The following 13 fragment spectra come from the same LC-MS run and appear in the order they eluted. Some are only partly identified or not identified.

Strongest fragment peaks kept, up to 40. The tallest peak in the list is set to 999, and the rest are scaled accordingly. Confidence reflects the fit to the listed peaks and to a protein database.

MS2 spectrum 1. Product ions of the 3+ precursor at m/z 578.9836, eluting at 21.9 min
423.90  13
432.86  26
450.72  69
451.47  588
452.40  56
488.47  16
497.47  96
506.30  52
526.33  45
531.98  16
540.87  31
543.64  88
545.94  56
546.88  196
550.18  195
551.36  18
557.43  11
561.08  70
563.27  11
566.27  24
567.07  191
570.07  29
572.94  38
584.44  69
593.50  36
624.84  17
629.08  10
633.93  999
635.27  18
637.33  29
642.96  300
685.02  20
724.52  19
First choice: [TMTpro]-STSQSSESSVK[TMTpro] (prob. 90%)
Elemental formula: C59[13C]14H125N15[15N]4O28 | Theoretical neutral mass: 1733.9293 Da | Precursor neutral mass: 1733.929 Da
Identified fragments: 451.47 y1, 637.33 y3, 593.50 b9++, 642.96 b10++, 497.47 b7-H2O++, 633.93 b10-H2O++, 550.18 b8++ or y2, 452.40 y1 isotope

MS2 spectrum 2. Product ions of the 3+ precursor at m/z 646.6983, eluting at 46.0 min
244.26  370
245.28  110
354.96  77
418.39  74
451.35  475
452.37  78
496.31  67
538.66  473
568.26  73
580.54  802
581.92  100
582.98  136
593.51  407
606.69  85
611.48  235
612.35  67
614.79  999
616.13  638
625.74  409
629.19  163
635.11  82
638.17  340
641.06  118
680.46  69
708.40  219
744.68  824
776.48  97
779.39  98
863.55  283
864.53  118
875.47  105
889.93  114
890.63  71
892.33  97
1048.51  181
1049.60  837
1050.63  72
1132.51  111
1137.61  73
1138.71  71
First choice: [TMTpro]-EATGLSPQAAQEK[TMTpro] (prob. 99%)
Elemental formula: C71[13C]14H142N18[15N]4O28 | Theoretical neutral mass: 1937.0715 Da | Precursor neutral mass: 1937.073 Da
Identified fragments: 451.35 y1, 708.40 y3, 354.96 y3++, 779.39 y4, 538.66 y7++, 581.92 y8++, 638.17 y9++, 776.48 b5, 863.55 b6, 616.13 b10++, 744.68 b12++, 580.54 b9++ or y2, 641.06 p-H2O+++, 452.37 y1 isotope, 864.53 b6 isotope

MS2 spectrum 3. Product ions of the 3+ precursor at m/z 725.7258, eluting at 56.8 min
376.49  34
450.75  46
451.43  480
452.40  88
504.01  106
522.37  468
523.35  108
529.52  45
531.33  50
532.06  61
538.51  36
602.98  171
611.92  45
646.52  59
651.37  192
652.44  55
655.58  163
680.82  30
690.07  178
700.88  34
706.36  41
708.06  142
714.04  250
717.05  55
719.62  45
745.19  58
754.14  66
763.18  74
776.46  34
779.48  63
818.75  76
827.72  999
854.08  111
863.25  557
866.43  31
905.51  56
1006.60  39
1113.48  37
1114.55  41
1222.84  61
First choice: [TMTpro]-ASLSLETSESSQEAK[TMTpro] (prob. 99%)
Elemental formula: C79[13C]14H157N19[15N]4O35 | Theoretical neutral mass: 2174.1564 Da | Precursor neutral mass: 2174.156 Da
Identified fragments: 451.43 y1, 522.37 y2, 651.37 y3, 779.48 y4, 866.43 y5, 776.46 b5, 905.51 b6, 1006.60 b7, 504.01 b7++, 611.92 b9++, 655.58 b10++, 827.72 b13++, 863.25 b14++, 538.51 b8-H2O++, 602.98 b9-H2O++, 690.07 b11-H2O++, 854.08 b14-H2O++, 452.40 y1 isotope, 523.35 y2 isotope, 652.44 y3 isotope

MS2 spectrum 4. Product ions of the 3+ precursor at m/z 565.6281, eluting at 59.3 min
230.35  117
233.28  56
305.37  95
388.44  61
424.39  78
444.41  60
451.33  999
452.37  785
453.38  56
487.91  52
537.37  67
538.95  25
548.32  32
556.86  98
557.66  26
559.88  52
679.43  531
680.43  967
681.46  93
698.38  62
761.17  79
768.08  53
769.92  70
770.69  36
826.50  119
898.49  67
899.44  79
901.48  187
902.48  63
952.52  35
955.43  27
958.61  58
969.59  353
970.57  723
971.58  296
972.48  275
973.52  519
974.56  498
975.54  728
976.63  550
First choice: [TMTpro]-ENLLLSDSPSC[Carbamidomethyl]R (prob. 40%)
Precursor neutral mass: 1693.862 Da
Identified fragments: 548.32 b2, 487.91 b6++, 761.17 b11++, 559.88 p-H2O+++

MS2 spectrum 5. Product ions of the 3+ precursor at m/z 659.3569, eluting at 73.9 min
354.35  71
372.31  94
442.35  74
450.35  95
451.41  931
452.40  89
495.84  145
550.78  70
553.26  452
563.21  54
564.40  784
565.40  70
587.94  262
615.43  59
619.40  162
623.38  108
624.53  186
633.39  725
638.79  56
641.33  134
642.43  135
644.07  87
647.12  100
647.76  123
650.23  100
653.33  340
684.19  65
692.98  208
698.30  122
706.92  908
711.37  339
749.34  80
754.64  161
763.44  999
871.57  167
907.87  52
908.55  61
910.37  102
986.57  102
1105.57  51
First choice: [TMTpro]-HSLSFNDC[Carbamidomethyl]FLK[TMTpro] (prob. 99%)
Elemental formula: C77[13C]14H140N18[15N]4O24S | Theoretical neutral mass: 1975.0483 Da | Precursor neutral mass: 1975.049 Da
Identified fragments: 451.41 y1, 564.40 y2, 711.37 y3, 871.57 y4, 986.57 y5, 550.78 y6++, 442.35 b1, 642.43 b3, 495.84 b6++, 1105.57 b7, 553.26 b7++, 633.39 b8++, 706.92 b9++, 763.44 b10++, 615.43 y7-H2O++, 754.64 b10-H2O++, 624.53 y7++ or b8-H2O++, 653.33 p-H2O+++, 452.40 y1 isotope, 565.40 y2 isotope

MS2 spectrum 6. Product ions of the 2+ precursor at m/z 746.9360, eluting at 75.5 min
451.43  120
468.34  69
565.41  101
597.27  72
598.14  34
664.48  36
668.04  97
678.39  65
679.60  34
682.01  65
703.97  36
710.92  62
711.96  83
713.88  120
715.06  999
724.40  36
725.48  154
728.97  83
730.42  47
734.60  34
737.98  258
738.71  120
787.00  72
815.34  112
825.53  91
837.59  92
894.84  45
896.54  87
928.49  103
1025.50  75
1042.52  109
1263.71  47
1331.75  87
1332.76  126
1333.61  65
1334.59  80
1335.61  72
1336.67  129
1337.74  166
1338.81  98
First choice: [TMTpro]-YEAFLNK[TMTpro] (prob. 99%)
Elemental formula: C58[13C]14H111N11[15N]4O18 | Theoretical neutral mass: 1491.8583 Da | Precursor neutral mass: 1491.857 Da
Identified fragments: 451.43 y1, 565.41 y2, 678.39 y3, 825.53 y4, 896.54 y5, 468.34 b1, 597.27 b2, 815.34 b4, 928.49 b5, 1042.52 b6, 737.98 p-H2O++, 738.71 p-NH3++, 598.14 b2 isotope

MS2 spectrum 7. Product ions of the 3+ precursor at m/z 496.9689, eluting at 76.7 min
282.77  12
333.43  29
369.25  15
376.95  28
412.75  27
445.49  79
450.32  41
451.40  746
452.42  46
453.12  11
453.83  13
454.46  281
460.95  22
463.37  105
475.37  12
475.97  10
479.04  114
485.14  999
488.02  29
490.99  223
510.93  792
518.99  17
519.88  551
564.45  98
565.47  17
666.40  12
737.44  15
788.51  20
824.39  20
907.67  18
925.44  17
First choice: [TMTpro]-VDFASTLK[TMTpro] (prob. 98%)
Elemental formula: C56[13C]14H115N11[15N]4O19 | Theoretical neutral mass: 1487.8845 Da | Precursor neutral mass: 1487.885 Da
Identified fragments: 451.40 y1, 564.45 y2, 333.43 y3++, 376.95 y4++, 666.40 b3, 737.44 b4, 824.39 b5, 925.44 b6, 463.37 b6++, 519.88 b7++, 454.46 b6-H2O++, 510.93 b7-H2O++, 490.99 p-H2O+++, 452.42 y1 isotope, 565.47 y2 isotope

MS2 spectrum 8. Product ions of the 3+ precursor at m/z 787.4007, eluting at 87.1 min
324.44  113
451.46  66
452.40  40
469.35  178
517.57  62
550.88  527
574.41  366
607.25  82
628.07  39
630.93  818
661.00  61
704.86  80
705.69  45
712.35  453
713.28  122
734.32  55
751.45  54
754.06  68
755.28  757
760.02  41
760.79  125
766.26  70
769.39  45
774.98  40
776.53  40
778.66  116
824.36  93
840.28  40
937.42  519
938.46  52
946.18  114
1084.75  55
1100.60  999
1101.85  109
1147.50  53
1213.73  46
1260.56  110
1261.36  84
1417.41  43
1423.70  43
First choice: [TMTpro]-C[Carbamidomethyl]AAC[Carbamidomethyl]GLPILPPEGSDETIR (prob. 90%)
Elemental formula: C94[13C]7H167N25[15N]2O33S2 | Theoretical neutral mass: 2359.1837 Da | Precursor neutral mass: 2359.180 Da
Identified fragments: 1100.60 y10, 550.88 y10++, 1213.73 y11, 1423.70 y13, 712.35 y13++, 769.39 y14++, 824.36 b5, 937.42 b6, 469.35 b6++, 1147.50 b8, 574.41 b8++, 1260.56 b9, 630.93 b9++, 760.02 y14-H2O++, 1084.75 b18-H2O++, 607.25 b3 or y11++, 938.46 b6 isotope, 1261.36 b9 isotope

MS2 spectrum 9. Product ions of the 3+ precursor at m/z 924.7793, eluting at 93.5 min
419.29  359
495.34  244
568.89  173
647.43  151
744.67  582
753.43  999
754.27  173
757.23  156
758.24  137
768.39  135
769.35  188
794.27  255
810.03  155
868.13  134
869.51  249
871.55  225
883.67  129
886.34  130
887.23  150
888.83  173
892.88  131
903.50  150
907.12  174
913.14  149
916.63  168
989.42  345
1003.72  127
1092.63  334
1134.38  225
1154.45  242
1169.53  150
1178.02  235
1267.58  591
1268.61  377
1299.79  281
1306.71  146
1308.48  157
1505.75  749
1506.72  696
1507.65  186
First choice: [TMTpro]-NPC[Carbamidomethyl]EDSFLPDTEGHTYVAFIR (prob. 99%)
Elemental formula: C117[13C]7H183N29[15N]2O39S | Theoretical neutral mass: 2771.3186 Da | Precursor neutral mass: 2771.316 Da
Identified fragments: 768.39 y6, 869.51 y7, 647.43 y11++, 1505.75 y13, 753.43 y13++, 810.03 y14++, 883.67 y15++, 1178.02 y20++, 419.29 b1, 1154.45 b7, 1267.58 b8, 1134.38 b17++, 1169.53 b18++, 1299.79 b20++, 989.42 b6-H2O, 1268.61 b8 isotope, 1506.72 y13 isotope

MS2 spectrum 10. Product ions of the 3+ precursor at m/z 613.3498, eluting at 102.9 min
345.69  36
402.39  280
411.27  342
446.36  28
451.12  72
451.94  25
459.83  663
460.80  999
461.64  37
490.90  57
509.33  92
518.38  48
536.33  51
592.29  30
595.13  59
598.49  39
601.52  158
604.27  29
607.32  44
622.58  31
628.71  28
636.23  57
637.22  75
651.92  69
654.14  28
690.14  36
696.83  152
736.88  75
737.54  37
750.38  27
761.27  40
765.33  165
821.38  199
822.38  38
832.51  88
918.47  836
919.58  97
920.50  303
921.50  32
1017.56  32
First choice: [TMTpro]-TQSSLVPALTDFVR (prob. 90%)
Elemental formula: C76[13C]7H137N19[15N]2O25 | Theoretical neutral mass: 1837.0270 Da | Precursor neutral mass: 1837.028 Da
Identified fragments: 536.33 y4, 637.22 y5, 750.38 y6, 411.27 y7++, 918.47 y8, 459.83 y8++, 920.50 b6, 460.80 b6++, 601.52 b9++, 651.92 b10++, 832.51 b13++, 604.27 b3-NH3, 592.29 b9-H2O++, 509.33 y9++ or b7++, 821.38 y7 or b5, 919.58 y8 isotope, 921.50 b6 isotope

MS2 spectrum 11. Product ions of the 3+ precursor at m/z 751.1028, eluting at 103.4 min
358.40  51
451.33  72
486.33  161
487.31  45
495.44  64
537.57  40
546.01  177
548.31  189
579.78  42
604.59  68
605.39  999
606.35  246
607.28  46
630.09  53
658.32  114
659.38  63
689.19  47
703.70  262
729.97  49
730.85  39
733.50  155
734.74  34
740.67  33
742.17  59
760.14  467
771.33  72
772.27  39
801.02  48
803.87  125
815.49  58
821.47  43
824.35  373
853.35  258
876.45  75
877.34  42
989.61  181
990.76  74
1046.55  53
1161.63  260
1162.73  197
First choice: [TMTpro]-ASAQTLLGDPFLQPGK[TMTpro] (prob. 90%)
Elemental formula: C90[13C]14H169N21[15N]4O29 | Theoretical neutral mass: 2250.2869 Da | Precursor neutral mass: 2250.287 Da
Identified fragments: 451.33 y1, 605.39 y3, 733.50 y4, 546.01 y7++, 876.45 b6, 989.61 b7, 1046.55 b8, 1161.63 b9, 630.09 b10++, 703.70 b11++, 760.14 b12++, 824.35 b13++, 606.35 y3 isotope, 877.34 b6 isotope, 990.76 b7 isotope, 1162.73 b9 isotope

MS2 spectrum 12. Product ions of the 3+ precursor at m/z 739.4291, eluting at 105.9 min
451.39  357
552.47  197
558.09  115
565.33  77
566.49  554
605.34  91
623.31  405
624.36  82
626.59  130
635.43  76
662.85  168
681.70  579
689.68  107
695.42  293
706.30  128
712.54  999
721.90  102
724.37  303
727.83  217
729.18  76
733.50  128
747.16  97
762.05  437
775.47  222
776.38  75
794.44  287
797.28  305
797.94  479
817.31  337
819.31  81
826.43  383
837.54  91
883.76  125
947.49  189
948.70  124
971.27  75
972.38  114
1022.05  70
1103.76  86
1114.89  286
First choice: [TMTpro]-LTSLDIPATYLTGDK[TMTpro] (prob. 90%)
Elemental formula: C88[13C]14H168N18[15N]4O31 | Theoretical neutral mass: 2215.2597 Da | Precursor neutral mass: 2215.265 Da
Identified fragments: 451.39 y1, 566.49 y2, 623.31 y3, 724.37 y4, 837.54 y5, 635.43 y9++, 947.49 b6, 747.16 b11++, 797.94 b12++, 826.43 b13++, 883.76 b14++, 605.34 y3-H2O, 706.30 y4-H2O, 733.50 p-H2O+++, 624.36 y3 isotope

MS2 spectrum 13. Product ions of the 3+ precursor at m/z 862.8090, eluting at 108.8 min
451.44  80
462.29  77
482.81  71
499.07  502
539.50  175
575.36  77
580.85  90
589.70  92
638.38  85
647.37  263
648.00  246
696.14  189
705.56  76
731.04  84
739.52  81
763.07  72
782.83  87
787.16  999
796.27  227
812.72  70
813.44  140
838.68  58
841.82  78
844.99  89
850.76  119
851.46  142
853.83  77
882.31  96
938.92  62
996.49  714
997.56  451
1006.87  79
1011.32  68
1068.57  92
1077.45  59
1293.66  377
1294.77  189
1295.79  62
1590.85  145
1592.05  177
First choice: [TMTpro]-NMVSDLLTDPSLPPQVISSLR (prob. 90%)
Elemental formula: C107[13C]7H193N27[15N]2O36S | Theoretical neutral mass: 2585.4059 Da | Precursor neutral mass: 2585.405 Da
Identified fragments: 462.29 y4, 575.36 y5, 996.49 y9, 499.07 y9++, 647.37 y12++, 851.46 b5, 482.81 b6++, 1077.45 b7, 539.50 b7++, 739.52 b11++, 1590.85 b12, 796.27 b12++, 1006.87 b16++, 787.16 b12-H2O++, 696.14 b10++ or y13-H2O++, 1293.66 b9 or y12, 997.56 y9 isotope

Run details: Organism(s): Homo sapiens. Urea lysis, reduction/alkylation, LysC/trypsin digestion, TMTpro 16-plex labelling, high-pH RP fractionation (24 proteome fractions; Fe-NTA then TiO2 phosphoenrichment), nanoLC C18 120 min on Orbitrap Fusion Lumos, SPS-MS3 for proteome, HCD MS2 for phosphoproteome. Recorded for this sample: material: cultured cells; health: pancreatic ductal adenocarcinoma (KRAS mutant); extract: total peptides (global proteome); multiplexed conditions: SCH772984 1 uM vs vehicle (DMSO), 1 h and 24 h; fraction: 16. The peptides come from proteins digested with trypsin. Instrument: Orbitrap Fusion Lumos (fragmentation by CID). MS2 resolution: low (0.5 m/z tolerance).